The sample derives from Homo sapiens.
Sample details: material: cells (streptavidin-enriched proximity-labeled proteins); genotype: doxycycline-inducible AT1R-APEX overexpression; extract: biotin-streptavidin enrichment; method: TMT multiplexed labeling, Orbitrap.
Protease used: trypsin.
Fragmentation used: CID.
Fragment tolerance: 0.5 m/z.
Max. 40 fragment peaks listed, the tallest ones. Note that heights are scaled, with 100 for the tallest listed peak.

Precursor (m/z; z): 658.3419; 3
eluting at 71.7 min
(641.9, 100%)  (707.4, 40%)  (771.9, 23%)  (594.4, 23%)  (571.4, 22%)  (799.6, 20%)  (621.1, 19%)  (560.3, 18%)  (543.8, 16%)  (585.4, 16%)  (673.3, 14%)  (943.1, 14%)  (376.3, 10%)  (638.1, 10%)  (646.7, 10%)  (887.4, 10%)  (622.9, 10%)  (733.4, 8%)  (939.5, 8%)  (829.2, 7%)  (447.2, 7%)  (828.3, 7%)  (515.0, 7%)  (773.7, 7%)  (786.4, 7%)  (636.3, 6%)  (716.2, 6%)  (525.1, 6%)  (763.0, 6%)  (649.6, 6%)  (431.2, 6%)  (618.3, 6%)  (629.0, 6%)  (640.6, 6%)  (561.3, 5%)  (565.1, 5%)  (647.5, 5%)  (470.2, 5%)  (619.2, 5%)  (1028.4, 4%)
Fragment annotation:
b10-H2O++ 641.9
b11++ 707.4
b12++ 771.9
b9++ 594.4
y5+ 560.3
b8++ 543.8
b9-H2O++ 585.4
y6+ 673.3
y8+ 887.4
b7+ 939.5
y7+ 786.4
b4+ 636.3
b12-H2O++ 763.0
y4+ 431.2
b4-H2O+ 618.3
y5+ iso1 561.3
b3+ 565.1
Shortlist:
* (tmt)-ATYATSDFTLLELNNA [90%]
Elemental formula: C85[13C]4H138N19[15N]O30 | Calculated mass: 1971.9992 Da | Bond coverage: 8 of 15 | Protein: Protease 1 (P15636) | Protein positions: 312-327